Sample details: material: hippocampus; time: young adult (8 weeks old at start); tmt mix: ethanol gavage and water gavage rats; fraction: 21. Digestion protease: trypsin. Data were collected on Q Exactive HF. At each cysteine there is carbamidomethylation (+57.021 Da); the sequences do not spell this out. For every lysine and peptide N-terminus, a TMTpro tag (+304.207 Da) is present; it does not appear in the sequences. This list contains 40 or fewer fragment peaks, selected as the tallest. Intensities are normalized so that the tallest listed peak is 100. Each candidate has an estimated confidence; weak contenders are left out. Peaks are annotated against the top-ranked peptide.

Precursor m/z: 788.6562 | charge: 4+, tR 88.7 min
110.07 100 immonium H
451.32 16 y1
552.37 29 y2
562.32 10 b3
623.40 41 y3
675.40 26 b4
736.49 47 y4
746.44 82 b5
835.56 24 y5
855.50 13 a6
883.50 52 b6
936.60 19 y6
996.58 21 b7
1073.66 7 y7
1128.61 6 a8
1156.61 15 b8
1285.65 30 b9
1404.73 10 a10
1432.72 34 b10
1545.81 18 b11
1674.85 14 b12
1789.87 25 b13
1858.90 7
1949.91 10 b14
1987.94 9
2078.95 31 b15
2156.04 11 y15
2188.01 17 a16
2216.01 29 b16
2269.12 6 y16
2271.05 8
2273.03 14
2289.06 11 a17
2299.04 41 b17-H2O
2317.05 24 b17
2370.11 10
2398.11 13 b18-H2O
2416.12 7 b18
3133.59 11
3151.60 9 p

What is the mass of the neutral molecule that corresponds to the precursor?
Mass (neutral) 3150.596 Da, computed as (m/z − 1.00728) × 4.

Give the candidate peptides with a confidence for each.
EAGLAHLCEFIEDCEHTVLATK - 99%

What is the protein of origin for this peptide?
Coatomer subunit gamma-2 (Copg2, D4ABY2), residues 432 to 453.